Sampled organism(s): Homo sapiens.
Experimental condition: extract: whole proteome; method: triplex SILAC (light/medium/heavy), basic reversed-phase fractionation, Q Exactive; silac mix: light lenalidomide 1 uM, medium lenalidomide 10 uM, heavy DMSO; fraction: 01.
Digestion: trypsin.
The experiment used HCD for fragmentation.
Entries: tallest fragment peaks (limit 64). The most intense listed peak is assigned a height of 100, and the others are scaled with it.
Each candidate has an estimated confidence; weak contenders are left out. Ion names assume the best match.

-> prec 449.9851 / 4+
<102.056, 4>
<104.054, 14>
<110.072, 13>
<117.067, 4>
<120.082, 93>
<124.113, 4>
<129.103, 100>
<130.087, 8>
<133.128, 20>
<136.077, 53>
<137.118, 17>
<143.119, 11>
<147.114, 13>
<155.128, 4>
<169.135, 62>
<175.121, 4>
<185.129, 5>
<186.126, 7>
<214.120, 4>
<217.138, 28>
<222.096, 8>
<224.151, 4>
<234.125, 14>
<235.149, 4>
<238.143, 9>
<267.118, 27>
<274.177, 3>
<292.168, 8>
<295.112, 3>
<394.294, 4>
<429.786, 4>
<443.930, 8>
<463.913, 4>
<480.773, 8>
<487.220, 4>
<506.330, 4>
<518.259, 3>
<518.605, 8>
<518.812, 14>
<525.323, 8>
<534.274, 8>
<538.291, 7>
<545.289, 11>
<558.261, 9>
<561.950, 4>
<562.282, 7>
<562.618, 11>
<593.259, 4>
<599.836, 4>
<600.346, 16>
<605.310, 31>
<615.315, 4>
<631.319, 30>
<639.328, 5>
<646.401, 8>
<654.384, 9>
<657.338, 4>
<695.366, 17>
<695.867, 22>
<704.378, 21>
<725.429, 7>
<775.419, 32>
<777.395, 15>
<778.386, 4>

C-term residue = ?
K, that is, lysine.

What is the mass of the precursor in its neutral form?
M = (m/z − 1.00728) × 4 = 1795.911 Da.

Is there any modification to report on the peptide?
Yes, this peptide has carbamidomethylation on C13.

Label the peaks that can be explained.
147.114 -> y1 +K, 534.274 -> y4 +C[+57.0215]NI, 605.310 -> y5 +A, 704.378 -> y6 +V, 775.419 -> y7 +A, 480.773 -> y9++ +GK, 538.291 -> y10++ +D, 631.319 -> y12++ +GE, 695.366 -> y13++ +K, 463.913 -> y13+++, 561.950 -> y15+++ +MY, 129.103 -> y1-H2O, 130.087 -> y1-NH3, 217.138 -> a2, 102.056 -> imm. E, 104.054 -> imm. M, 136.077 -> imm. Y, 562.282 -> y15+++ M+1, 562.618 -> y15+++ M+2, 695.867 -> y13++ M+1

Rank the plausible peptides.
1) LMYKGEDGKAVAC[+57.0215]NIK: 0.99

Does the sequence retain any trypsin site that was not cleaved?
Cleavage did not occur after K4 and K9; the total is 2.

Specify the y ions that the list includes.
y1, y4, y5, y6, y7, y9, y10, y12, y13 and y15.

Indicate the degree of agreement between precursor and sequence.
Theoretical m/z = 449.9813, thus error = +8.5 ppm.

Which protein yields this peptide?
A-kinase anchor protein 17A (AKAP17A, Q02040), residues 239 to 254.